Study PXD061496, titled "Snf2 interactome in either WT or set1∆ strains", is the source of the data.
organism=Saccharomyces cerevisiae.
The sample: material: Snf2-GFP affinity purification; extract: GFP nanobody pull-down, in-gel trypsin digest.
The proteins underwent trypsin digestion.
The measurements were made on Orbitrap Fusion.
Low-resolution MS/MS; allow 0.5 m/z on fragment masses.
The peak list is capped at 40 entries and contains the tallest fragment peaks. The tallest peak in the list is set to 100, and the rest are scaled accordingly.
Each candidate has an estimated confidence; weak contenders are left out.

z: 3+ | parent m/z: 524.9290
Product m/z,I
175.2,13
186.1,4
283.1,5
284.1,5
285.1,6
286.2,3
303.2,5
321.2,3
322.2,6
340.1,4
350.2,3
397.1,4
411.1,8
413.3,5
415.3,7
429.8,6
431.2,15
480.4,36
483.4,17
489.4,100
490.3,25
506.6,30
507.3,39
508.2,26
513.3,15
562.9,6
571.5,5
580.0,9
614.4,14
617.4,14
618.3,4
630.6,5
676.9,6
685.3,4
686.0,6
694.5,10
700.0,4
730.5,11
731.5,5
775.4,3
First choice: GQQTAQTQLE[Carbamidomethyl]QQR
Match probability: 0.90
Mods: carbamidomethylation on E10
Explained intensity: 34%
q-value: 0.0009
Organism: Saccharomyces cerevisiae
Order not shown by the fragments: G1-Q2, A5-Q6
Ion assignments:
175.2	y1
186.1	b2
303.2	y2
415.3	b4
429.8	y6^2
431.2	y3
480.4	y7^2
562.9	b10-H2O^2
580.0	y9^2
614.4	b6
617.4	y4
618.3	y4 M+1
630.6	y10^2
694.5	y11^2
700.0	b12^2
730.5	y5
731.5	y5 M+1